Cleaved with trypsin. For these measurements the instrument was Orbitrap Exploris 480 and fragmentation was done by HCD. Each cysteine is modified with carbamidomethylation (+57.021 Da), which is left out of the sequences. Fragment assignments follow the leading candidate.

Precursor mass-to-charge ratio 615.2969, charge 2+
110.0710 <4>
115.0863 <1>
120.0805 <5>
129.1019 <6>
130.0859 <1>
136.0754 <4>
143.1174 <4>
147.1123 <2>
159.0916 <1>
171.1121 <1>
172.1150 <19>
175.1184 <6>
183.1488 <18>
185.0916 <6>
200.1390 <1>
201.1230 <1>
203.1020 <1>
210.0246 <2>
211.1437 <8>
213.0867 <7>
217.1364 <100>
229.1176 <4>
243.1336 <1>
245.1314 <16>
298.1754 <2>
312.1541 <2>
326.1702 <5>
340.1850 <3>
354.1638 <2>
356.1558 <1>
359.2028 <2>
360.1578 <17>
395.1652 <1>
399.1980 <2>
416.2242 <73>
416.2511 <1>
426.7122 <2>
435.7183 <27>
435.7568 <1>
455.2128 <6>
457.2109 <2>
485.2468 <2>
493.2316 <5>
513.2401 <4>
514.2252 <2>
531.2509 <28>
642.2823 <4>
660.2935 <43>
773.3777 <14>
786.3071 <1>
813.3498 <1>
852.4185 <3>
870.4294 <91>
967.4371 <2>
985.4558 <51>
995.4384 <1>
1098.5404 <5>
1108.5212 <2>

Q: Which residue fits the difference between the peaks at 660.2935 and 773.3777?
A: It works out to 113.0842, which fits leucine or isoleucine (L/I) (residue mass 113.0841).

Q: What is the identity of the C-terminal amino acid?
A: R (arginine).

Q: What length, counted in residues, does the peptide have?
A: Length: 11 residues.

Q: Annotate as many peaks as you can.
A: 217.1364 [a2], 870.4294 [y8], 416.2242 [y4], 985.4558 [y9], 660.2935 [y6], 531.2509 [y5], 435.7183 [y8^2+], 183.1488 [PI-CO internal], 360.1578 [b3], 245.1314 [b2], 773.3777 [y7], 211.1437 [PI internal], 213.0867 [DP internal], 455.2128 [DPIE internal], 175.1184 [y1], 185.0916 [PS internal], 326.1702 [IDP internal], 493.2316 [y9^2+], 1098.5404 [y10], 642.2823 [y6-H2O], 229.1176 [ID internal], 513.2401 [y5-H2O], 340.1850 [PIE internal], 852.4185 [y8-H2O], 359.2028 [y3], 457.2109 [b4], 967.4371 [y9-H2O], 426.7122 [y8-H2O^2+], 399.1980 [y4-NH3], 514.2252 [y5-NH3], 201.1230 [ID-CO internal], 243.1336 [IE internal]

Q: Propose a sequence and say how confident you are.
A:
#1 MIDPIEN[Deamidated]GPSR 99%

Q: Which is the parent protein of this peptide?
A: thioredoxin-dependent peroxiredoxin (HID58_018435, A0ABQ8D9V1, Brassica napus), residues 114 to 124 (other genes whose proteins hold it: 4).

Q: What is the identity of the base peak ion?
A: At m/z 217.1364 the ion is a2, which denotes the first 2 residues (MI), charge 1+, minus CO.

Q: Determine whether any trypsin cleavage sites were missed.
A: None.